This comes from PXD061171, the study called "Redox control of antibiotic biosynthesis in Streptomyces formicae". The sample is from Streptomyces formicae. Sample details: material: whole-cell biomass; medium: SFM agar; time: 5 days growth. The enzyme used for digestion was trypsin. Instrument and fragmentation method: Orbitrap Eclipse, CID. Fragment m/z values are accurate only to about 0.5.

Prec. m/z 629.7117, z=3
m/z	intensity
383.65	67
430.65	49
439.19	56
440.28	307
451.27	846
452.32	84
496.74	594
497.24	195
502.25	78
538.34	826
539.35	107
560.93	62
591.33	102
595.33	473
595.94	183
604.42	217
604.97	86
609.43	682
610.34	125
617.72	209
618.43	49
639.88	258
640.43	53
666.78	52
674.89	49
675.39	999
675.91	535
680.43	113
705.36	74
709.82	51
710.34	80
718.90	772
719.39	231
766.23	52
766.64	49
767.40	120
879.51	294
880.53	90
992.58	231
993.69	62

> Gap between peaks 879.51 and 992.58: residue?
A difference of 113.07 is observed; it matches leucine or isoleucine (L/I), residue mass 113.08.

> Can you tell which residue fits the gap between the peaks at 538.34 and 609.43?
The interval measures 71.09 and matches alanine (A), residue mass 71.04.

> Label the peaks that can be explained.
451.27,y1 +K[TMTpro]
538.34,y2 +S
609.43,y3 +A
680.43,y4 +A
767.40,y5 +S
879.51,b5
992.58,b6 +L
496.74,b6^2
560.93,b7^2 +Q
604.42,b8^2 +S
639.88,b9^2 +A
675.39,b10^2 +A
718.90,b11^2 +S
591.33,y3-H2O
595.33,b8-H2O^2
709.82,b11-H2O^2
452.32,y1 13C
539.35,y2 13C
610.34,y3 13C
880.53,b5 13C
993.69,b6 13C

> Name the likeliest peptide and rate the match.
[TMTpro]-IYNALLQSAASK[TMTpro] - 99%